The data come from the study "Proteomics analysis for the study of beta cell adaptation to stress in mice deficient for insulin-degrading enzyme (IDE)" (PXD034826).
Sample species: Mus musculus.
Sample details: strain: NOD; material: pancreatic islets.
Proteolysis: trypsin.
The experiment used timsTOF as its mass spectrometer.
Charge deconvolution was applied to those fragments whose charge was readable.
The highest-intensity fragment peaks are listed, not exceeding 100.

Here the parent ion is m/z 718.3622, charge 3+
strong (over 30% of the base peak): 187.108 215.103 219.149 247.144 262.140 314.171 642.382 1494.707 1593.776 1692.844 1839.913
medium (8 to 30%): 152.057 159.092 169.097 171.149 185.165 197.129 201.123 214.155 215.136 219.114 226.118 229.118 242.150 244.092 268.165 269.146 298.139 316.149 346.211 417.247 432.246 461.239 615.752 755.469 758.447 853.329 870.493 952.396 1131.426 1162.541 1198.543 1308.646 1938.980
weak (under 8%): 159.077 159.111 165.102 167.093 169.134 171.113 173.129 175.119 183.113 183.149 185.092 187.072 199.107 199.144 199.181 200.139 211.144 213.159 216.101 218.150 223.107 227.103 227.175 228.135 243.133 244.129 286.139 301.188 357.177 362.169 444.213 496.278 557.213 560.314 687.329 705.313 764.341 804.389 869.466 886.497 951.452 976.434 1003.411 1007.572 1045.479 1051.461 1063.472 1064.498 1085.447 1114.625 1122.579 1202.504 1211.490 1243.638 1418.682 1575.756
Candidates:
  DVVFVVGEGEDHDIPIGIDK (prob. 0.99)
Theoretical neutral mass: 2152.0688 Da | Organism: Mus musculus | Measured neutral mass: 2152.065 Da | Order not fixed by the main ion series: D1-V2, G7-E8, G9-E10, D11-H12, P15-I16, G17-I18, D19-K20
Peak annotations: int GE-CO at 159.08; int IG at 171.11; int VV-CO at 171.15; int IP-CO at 183.15; int GE at 187.07; a2 at 187.11; int VV at 199.14; int DI-CO at 201.12; int IP at 211.14; b2 at 215.10; int VF-CO at 219.15; int DI at 229.12; int GEG at 244.09; y2-H2O at 244.13; int VF at 247.14; y2 at 262.14; int PIG at 268.17; int VGE at 286.14; b3 at 314.17; int VVF at 346.21; y4 at 432.25; b4 at 461.24; int PIGID at 496.28; b5 at 560.31; y6 at 642.38; y7 at 755.47; y8 at 870.49; y10 at 1122.58; y12 at 1308.65; y14 at 1494.71; y15-H2O at 1575.76; y15 at 1593.78; y16 at 1692.84; y17 at 1839.91; y18 at 1938.98